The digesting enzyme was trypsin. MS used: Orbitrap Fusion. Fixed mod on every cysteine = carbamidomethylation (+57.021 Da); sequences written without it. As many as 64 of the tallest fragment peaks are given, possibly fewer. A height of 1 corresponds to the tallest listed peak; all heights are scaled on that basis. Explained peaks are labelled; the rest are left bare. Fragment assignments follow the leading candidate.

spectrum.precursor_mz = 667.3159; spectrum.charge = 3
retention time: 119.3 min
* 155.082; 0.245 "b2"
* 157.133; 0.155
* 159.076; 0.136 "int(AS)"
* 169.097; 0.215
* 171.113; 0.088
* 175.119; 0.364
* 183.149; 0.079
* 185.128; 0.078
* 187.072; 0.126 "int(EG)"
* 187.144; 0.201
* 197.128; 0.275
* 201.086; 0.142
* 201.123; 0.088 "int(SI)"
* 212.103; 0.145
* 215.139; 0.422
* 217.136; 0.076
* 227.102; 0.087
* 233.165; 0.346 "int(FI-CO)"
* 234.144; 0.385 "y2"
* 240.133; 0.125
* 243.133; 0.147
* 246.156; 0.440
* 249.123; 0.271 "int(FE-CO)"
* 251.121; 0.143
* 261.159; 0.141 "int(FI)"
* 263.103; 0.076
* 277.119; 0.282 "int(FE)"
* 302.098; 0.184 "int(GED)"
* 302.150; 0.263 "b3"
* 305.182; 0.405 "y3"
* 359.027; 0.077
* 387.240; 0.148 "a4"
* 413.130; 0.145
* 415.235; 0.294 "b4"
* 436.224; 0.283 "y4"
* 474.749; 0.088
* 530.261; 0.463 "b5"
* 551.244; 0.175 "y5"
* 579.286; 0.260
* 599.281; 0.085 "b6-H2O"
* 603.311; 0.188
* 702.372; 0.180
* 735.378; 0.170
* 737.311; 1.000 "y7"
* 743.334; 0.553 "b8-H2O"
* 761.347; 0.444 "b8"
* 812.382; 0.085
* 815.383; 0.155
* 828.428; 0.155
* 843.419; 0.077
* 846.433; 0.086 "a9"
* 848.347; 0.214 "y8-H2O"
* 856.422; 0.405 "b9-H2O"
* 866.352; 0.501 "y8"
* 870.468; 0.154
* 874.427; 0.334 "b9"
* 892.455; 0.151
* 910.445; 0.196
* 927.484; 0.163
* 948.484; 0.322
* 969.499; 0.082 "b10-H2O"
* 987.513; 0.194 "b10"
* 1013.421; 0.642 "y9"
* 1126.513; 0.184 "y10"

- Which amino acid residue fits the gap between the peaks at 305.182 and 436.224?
  A residue mass of 131.040, that of methionine (M), matches the observed gap of 131.042.

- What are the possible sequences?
  1) PGFIDSGSILFEGEDMASK 99%

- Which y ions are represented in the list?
  y2, y3, y4, y5, y7, y8, y9 and y10.

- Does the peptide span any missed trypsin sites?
  None were missed.